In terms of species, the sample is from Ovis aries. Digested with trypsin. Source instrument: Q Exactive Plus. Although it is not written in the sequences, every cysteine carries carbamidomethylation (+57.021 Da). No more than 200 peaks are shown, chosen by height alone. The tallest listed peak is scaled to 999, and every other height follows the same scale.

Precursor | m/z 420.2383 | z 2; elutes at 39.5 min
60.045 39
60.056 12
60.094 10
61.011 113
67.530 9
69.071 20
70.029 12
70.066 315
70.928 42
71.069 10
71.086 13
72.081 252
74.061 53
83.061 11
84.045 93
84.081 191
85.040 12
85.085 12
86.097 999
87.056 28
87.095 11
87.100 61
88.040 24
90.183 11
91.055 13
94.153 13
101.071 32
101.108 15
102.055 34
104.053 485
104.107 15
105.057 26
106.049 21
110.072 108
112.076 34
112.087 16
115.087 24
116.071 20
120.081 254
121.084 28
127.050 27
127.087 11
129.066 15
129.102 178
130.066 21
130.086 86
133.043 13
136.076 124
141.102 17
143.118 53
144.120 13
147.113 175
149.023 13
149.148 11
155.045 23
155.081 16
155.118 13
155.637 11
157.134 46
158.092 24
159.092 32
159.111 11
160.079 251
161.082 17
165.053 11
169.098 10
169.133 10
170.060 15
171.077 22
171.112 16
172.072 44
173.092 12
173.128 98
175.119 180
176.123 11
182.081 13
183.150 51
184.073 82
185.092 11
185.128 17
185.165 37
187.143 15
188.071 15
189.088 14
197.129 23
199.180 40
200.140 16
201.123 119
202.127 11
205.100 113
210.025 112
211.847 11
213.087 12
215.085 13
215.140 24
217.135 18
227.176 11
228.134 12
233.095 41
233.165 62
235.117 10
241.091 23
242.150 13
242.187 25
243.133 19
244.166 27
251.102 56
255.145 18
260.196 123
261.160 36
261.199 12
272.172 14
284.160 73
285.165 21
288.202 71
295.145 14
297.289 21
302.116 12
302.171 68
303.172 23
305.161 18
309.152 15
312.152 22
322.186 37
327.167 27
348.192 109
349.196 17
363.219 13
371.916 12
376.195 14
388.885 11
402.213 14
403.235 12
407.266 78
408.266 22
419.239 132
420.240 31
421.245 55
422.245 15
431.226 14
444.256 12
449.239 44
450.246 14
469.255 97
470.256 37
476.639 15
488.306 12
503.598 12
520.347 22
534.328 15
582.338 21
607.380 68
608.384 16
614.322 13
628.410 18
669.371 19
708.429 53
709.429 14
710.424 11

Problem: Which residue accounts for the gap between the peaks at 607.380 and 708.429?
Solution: Gap 101.049: threonine (T), residue mass 101.048.

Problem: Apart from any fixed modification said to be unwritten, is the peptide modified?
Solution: No, nothing to report.

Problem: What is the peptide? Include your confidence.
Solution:
  MTSLFIK (99%)

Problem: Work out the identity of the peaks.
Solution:
- 60.045: immonium S
- 74.061: immonium T
- 84.081: immonium K-17
- 85.085: immonium K-17 13C
- 86.097: immonium L/I
- 87.100: immonium L/I 13C
- 101.108: immonium K
- 104.053: immonium M
- 105.057: immonium M 13C
- 120.081: immonium F
- 121.084: immonium F 13C
- 129.102: y_1-18
- 130.086: y_1-17
- 147.113: y_1
- 205.100: a_2
- 215.085: b_2-18
- 233.095: b_2
- 242.187: y_2-18
- 260.196: y_2
- 261.199: y_2 13C
- 284.160: TSL-18 internal
- 285.165: TSL-18 internal 13C
- 302.116: b_3-18
- 302.171: TSL internal
- 303.172: TSL internal 13C
- 348.192: SLF internal
- 349.196: SLF internal 13C
- 407.266: y_3
- 408.266: y_3 13C
- 420.240: parent(2+)
- 449.239: TSLF internal
- 450.246: TSLF internal 13C
- 520.347: y_4
- 607.380: y_5
- 608.384: y_5 13C
- 708.429: y_6
- 709.429: y_6 13C

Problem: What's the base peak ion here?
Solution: m/z 86.097 is immonium L/I: the immonium ion of leucine or isoleucine.